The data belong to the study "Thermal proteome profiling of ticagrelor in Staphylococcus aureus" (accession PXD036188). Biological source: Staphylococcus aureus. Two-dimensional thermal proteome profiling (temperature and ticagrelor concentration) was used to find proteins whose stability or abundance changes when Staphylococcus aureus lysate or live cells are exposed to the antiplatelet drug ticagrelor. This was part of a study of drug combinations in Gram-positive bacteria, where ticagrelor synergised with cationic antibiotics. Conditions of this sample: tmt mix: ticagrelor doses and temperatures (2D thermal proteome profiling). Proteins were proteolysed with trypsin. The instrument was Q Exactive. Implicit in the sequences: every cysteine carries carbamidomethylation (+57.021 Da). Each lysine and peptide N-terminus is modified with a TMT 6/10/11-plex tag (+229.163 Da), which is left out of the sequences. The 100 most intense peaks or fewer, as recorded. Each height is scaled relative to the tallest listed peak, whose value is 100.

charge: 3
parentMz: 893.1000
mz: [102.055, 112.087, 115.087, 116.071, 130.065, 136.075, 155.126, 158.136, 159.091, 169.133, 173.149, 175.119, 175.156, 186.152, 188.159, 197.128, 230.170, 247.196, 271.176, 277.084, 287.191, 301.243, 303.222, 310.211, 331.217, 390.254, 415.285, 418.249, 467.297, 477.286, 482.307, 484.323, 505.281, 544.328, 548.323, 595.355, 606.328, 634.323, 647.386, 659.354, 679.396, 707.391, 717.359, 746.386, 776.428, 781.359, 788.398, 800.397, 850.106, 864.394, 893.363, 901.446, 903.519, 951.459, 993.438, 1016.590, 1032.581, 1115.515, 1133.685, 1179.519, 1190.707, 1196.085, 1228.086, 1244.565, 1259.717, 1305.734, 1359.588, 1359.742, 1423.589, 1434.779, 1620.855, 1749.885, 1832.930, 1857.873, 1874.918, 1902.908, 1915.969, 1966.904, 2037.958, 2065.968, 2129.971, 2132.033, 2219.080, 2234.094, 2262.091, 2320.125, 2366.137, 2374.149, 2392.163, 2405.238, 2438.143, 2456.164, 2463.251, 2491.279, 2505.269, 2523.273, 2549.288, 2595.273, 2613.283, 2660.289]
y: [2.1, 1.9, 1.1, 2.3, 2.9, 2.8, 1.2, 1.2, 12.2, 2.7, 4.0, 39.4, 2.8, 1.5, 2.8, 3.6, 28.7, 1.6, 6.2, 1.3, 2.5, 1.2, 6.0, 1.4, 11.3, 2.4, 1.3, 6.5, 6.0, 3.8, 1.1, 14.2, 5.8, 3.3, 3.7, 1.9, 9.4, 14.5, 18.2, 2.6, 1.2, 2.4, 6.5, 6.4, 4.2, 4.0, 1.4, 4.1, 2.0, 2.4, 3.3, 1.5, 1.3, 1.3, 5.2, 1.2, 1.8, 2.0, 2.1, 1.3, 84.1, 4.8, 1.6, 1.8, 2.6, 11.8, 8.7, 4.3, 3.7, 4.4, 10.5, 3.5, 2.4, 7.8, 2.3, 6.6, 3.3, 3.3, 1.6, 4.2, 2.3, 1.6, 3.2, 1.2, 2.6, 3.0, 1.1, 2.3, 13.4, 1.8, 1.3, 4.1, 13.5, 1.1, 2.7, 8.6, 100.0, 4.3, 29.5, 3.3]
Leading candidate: TSSEM[Oxidation]M[Oxidation]EWEDGKEYPVIR
Chance of being right: 0.99
Alternatives: -
Modified residues: oxidation on M5 and oxidation on M6
Mass error: -1.3 ppm
Intensity explained: 54%
Backbone bonds with an ion: 15 of 17
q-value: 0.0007
Neutral mass: 2676.278 Da
Fragment annotation:
y8+ 1190.707
y1+ 175.119
tag ion 230.170
y5+ 647.386
b4+ 634.323
y4+ 484.323
Imm-W 159.091
y9+ 1305.734
b1+ 331.217
y11+ 1620.855
a4+ 606.328
b5-CH4SO+ 717.359
b2+ 418.249
y2-NH3+ 271.176
y4-NH3+ 467.297
a1+ 303.222
b3+ 505.281
b7-CH4SO+ 993.438
y10+ 1434.779
y6+ 776.428
b5+ 781.359
a3+ 477.286
b10-CH4SO+ 1423.589
PV internal 197.128
y12+ 1749.885
b13-CH4SO+ 1966.904
GKE internal 544.328
Imm-Y 136.075
PV-CO internal 169.133
EDGK internal 659.354
GKEY internal 707.391
a2+ 390.254
y13-CH4SO+ 1832.930
b6-CH4SO+ 864.394
b14-CH4SO+ 2129.971
Imm-E 102.055
y7+ 1133.685
Imm-R-NH3 112.087
PVI internal 310.211
GK internal 415.285
b8-CH4SO+ 1179.519
EM[Oxidation] internal 277.084